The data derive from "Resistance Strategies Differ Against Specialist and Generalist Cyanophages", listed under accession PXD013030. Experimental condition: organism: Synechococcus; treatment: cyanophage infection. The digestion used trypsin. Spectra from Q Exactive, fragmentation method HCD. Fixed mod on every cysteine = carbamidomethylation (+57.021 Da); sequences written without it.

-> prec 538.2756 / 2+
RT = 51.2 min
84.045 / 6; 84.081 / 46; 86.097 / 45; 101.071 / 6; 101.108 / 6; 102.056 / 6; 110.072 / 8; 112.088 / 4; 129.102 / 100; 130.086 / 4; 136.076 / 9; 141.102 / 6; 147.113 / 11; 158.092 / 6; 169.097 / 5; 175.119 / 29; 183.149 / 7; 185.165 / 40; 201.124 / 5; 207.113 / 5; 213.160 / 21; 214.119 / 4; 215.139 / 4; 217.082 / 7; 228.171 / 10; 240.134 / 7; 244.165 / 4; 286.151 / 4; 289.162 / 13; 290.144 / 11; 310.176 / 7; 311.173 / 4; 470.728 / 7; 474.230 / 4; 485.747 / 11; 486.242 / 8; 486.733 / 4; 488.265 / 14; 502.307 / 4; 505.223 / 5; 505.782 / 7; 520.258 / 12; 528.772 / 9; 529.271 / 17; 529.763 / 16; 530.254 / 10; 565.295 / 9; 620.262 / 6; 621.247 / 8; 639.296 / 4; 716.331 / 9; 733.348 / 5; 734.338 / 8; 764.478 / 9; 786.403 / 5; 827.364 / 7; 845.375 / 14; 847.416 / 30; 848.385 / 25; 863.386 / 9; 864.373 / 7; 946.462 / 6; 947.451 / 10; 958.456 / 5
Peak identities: 175.12 y1 +R, 289.16 y2 +N, 620.26 y5 +DTD, 733.35 y6 +I, 848.39 y7 +N(deam), 947.45 y8 +V, 474.23 y8++, 228.17 b2 +KV, 158.09 y1-NH3, 716.33 y6-NH3, 101.11 a1, 529.27 prec-H2O++, 529.76 prec-NH3++, 84.08 imm(K-NH3), 86.10 imm(L/I), 112.09 imm(R-NH3)
Likeliest peptide: KVN(deam)IDTDNR
Chance of being right: 45%
Competing matches: KVNIDTDN(deam)R (confidence 45%)